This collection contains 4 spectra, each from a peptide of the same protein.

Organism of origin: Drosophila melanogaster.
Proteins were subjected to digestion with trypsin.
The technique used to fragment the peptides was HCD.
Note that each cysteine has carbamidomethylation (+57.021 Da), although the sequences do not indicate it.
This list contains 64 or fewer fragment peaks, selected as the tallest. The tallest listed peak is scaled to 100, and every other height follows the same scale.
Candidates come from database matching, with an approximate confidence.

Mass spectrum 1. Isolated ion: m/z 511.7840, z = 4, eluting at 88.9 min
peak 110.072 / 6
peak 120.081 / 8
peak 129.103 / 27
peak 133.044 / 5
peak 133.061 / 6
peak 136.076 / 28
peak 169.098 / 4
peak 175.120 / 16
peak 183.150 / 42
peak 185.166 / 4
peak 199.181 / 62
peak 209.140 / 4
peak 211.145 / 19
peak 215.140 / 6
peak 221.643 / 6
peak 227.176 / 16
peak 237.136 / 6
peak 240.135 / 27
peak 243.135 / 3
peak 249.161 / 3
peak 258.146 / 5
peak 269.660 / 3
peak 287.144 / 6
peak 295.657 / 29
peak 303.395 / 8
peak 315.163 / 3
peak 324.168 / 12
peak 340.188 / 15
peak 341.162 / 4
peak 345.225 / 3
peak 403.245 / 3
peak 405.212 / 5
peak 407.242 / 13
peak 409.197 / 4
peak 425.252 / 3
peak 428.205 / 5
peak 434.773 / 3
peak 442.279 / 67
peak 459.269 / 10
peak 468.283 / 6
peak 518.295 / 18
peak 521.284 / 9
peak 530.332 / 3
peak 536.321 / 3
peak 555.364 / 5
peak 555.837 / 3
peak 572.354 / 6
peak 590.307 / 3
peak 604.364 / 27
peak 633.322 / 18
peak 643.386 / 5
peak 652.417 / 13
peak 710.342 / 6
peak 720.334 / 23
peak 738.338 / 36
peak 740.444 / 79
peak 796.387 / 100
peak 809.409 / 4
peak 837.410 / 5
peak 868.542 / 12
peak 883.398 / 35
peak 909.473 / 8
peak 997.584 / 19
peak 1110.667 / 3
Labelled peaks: y1 (175.120), y4 (459.269), y5 (572.354), y6 (643.386), y7 (740.444), y8 (868.542), y8++ (434.773), y9 (997.584), y10 (1110.667), y10++ (555.837), y11++ (604.364), y11+++ (403.245), b2 (237.136), b4 (407.242), b5 (521.284), b6++ (341.162), b7 (738.338), b8 (837.410), b7-H2O (720.334), a2 (209.140), a7 (710.342), a8 (809.409), int. PIE (340.188), int. PIEK (468.283), immonium H (110.072), immonium C(cam) (133.044)
Proposed peptide: HVGLNCGVPIEKPALGINR
ID confidence: 0.99

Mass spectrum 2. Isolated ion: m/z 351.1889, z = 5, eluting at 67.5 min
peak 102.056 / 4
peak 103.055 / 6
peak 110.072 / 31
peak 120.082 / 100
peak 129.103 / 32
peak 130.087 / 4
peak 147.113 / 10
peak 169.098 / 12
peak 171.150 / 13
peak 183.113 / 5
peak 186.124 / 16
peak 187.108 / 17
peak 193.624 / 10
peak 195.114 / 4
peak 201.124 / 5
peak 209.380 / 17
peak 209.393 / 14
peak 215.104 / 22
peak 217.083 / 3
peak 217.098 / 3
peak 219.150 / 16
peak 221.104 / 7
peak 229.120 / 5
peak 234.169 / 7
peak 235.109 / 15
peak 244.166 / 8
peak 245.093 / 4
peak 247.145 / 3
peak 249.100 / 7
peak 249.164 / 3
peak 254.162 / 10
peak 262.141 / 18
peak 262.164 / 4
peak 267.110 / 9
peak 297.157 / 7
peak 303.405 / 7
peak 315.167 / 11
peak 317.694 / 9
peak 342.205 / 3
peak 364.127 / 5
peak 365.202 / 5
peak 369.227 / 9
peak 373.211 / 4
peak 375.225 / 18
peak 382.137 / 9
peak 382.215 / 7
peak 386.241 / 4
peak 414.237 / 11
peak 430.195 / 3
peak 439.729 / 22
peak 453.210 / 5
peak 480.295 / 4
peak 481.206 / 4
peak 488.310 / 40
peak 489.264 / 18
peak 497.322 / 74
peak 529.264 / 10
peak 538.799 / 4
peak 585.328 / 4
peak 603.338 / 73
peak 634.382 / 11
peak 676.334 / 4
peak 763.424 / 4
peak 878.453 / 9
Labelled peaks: y1 (147.113), y2 (244.166), y4 (497.322), y4++ (249.164), y5 (634.382), y5++ (317.694), y6 (763.424), y6++ (382.215), y7 (878.453), y7++ (439.729), y8++ (489.264), y9++ (538.799), b2 (186.124), b3 (315.167), b4 (414.237), b5 (529.264), b6 (676.334), y1-H2O (129.103), y1-NH3 (130.087), y4-NH3 (480.295), y6-H2O++ (373.211), b2-NH3 (169.098), b3-H2O (297.157), a4 (386.241), int. VD-CO (187.108), int. EV-CO (201.124), int. VD (215.104), int. FV-CO (219.150), int. EV (229.120), int. FV (247.145), int. EH-H2O (249.100), int. PR (254.162), int. EH (267.110), int. DEH-H2O (364.127), int. DEH (382.137), int. VDEH (481.206), immonium E (102.056), immonium H (110.072), immonium F (120.082)
Proposed peptide: GKEVDFVVDEHPRPK
ID confidence: 0.99

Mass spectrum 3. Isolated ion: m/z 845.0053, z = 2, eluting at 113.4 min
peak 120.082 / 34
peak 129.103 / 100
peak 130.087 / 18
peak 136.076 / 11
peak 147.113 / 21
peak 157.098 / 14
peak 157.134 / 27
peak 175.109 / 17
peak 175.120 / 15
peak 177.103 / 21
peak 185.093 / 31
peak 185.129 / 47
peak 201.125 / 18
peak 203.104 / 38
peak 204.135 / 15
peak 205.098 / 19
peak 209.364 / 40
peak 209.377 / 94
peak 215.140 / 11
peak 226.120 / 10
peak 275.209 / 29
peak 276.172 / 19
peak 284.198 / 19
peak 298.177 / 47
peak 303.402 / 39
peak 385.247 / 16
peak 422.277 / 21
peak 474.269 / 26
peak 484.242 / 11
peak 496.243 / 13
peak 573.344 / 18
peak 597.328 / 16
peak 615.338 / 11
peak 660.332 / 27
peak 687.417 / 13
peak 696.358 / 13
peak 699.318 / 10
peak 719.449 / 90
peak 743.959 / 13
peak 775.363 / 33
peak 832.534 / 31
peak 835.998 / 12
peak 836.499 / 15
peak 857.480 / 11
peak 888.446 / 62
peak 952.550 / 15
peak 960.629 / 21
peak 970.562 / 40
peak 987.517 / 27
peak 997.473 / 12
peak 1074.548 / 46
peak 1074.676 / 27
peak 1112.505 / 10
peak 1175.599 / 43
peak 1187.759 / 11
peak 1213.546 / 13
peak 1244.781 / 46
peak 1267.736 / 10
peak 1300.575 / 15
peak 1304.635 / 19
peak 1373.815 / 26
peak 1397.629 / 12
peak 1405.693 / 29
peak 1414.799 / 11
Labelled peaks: y1 (147.113), y2 (275.209), y3 (422.277), y6 (719.449), y7 (832.534), y8 (960.629), y9 (1074.676), y10 (1187.759), y11 (1244.781), y12 (1373.815), y12++ (687.417), y13++ (743.959), b2 (203.104), b6 (615.338), b8 (857.480), b9 (970.562), b12 (1267.736), b13 (1414.799), y1-H2O (129.103), y1-NH3 (130.087), b2-H2O (185.093), b3-H2O (298.177), b5-H2O (484.242), b6-H2O (597.328), b9-H2O (952.550), a2 (175.109), p-H2O++ (835.998), p-NH3++ (836.499), int. SL (201.125), int. TI (215.140), int. FK (276.172), int. PSLFK (573.344), immonium F (120.082)
Proposed peptide: TTIEGLNKLPSLFKK
ID confidence: 0.99

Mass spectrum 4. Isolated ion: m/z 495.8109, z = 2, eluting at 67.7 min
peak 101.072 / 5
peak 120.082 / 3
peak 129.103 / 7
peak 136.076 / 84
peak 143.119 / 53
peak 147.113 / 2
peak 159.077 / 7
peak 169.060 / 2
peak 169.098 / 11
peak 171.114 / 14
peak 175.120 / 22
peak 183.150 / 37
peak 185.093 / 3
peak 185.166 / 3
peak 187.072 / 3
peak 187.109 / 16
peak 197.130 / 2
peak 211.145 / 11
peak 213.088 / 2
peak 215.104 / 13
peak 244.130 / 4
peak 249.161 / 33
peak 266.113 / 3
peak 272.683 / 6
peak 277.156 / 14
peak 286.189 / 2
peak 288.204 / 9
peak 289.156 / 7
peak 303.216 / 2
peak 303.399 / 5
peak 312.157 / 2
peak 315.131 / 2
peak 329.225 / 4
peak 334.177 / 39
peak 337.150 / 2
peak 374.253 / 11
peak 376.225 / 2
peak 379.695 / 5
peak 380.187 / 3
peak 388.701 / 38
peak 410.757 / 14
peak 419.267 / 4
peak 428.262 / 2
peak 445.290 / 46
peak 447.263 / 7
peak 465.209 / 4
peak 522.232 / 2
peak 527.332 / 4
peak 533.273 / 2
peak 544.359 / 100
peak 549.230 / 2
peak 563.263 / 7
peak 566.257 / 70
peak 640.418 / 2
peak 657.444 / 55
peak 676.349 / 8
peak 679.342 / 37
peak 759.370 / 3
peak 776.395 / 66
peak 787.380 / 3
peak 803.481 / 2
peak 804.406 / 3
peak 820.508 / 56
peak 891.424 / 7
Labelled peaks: y1 (175.120), y2 (303.216), y3 (374.253), y4 (445.290), y5 (544.359), y5++ (272.683), y6 (657.444), y6++ (329.225), y7 (820.508), y7++ (410.757), b2 (171.114), b3 (334.177), b4 (447.263), y2-NH3 (286.189), y4-NH3 (428.262), y5-NH3 (527.332), y6-NH3 (640.418), y7-NH3 (803.481), a2 (143.119), a4 (419.267), int. IY-CO (249.161), int. IY (277.156), int. YIV (376.225), immonium Y (136.076)
Proposed peptide: GIYIVAAKR
ID confidence: 0.99

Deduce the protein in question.
HL08109p (Acaa, Q9VL70).

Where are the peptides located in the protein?
GIYIVAAKR (7-15), HVGLNCGVPIEKPALGINR (74-92), GKEVDFVVDEHPRPK (214-228), TTIEGLNKLPSLFKK (229-243).

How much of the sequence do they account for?
They cover 58 of 398 residues (15%).